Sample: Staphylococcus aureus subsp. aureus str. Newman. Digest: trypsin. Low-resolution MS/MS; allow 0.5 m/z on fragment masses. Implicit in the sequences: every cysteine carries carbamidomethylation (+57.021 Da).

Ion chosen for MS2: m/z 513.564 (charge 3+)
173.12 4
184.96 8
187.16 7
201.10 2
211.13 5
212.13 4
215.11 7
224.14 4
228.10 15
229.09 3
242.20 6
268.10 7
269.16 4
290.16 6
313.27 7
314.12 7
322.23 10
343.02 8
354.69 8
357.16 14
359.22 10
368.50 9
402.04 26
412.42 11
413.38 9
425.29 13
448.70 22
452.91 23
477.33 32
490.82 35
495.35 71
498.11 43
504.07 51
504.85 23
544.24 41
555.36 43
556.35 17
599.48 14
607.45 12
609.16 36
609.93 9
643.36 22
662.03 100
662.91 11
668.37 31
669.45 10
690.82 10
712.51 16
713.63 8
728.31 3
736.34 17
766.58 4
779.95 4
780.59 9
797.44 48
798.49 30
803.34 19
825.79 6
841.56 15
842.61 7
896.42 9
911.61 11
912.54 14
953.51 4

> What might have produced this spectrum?
  AHGIEVECVDDER[+10.0083] (near certain)

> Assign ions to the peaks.
y(1) 184.96
y(2) 314.12
y(3)(2+) 215.11
y(4) 544.24
y(5) 643.36
y(5)(2+) 322.23
y(6) 803.34
y(6)(2+) 402.04
b(6) 607.45
b(7) 736.34
b(7)(2+) 368.50
b(8) 896.42
b(8)(2+) 448.70
b(9)(2+) 498.11

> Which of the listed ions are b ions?
b6, b7, b8 and b9.

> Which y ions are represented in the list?
y1, y2, y3, y4, y5 and y6.

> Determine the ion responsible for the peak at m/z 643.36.
Peak m/z 643.36 -> y(5): the last 5 residues (VDDER), charge 1+.